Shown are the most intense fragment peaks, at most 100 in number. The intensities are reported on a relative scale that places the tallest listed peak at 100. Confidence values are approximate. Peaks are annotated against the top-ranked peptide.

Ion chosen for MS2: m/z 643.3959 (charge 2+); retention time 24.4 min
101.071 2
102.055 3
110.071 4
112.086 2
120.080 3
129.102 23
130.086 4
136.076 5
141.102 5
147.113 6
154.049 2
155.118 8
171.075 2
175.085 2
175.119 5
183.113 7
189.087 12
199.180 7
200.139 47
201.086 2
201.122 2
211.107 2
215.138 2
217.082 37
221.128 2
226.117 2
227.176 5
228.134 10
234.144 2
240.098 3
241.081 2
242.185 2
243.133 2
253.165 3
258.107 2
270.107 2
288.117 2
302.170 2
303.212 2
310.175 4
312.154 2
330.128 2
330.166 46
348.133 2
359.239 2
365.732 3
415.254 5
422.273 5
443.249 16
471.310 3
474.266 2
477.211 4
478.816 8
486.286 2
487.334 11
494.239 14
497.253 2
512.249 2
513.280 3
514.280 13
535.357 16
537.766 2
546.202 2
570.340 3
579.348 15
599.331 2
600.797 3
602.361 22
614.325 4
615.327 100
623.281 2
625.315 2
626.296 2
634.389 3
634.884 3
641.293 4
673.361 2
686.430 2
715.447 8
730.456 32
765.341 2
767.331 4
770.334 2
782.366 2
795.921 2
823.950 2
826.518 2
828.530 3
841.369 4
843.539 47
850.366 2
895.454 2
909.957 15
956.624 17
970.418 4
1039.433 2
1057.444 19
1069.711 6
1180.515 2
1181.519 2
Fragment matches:
ion	m/z
y_1	147.11
y_2	303.21
y_4	487.33
y_5	602.36
y_6	730.46
y_6(2+)	365.73
y_7	843.54
y_7(2+)	422.27
y_8	956.62
y_8(2+)	478.82
y_9	1069.71
y_9(2+)	535.36
b_2	217.08
b_3	330.17
b_4	443.25
b_10(2+)	570.34
y_1-H2O	129.10
y_1-NH3	130.09
y_7-NH3	826.52
b_3-H2O	312.15
a_2	189.09
a_3	302.17
a_4	415.25
parent-H2O(2+)	634.39
parent-NH3(2+)	634.88
LI-CO internal	199.18
EL-CO internal	215.14
LI internal	227.18
IK internal	242.19
EL internal	243.13
immonium E	102.06
immonium R-NH3	112.09
Proposed peptide: SELIIKDALRK [99%]
PTMs: none
Molecular formula: C57H104N16O17
Matched intensity: 47%
Bond coverage: 8 of 10
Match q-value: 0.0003
Species: Homo sapiens
Neutral mass: 1284.777 Da
Order taken from the database: S1-E2, A8-L9

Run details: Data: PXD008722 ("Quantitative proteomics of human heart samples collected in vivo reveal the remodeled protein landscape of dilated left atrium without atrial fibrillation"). Sample source (organism): Homo sapiens. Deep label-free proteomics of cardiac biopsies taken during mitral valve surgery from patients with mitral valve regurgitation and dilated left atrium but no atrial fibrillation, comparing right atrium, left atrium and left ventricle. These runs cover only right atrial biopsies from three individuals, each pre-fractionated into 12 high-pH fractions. Sample conditions: material: right atrium biopsy; clinical group: mitral valve regurgitation; fraction: 7. Digested with trypsin. Instrument: Q Exactive (fragmentation by HCD).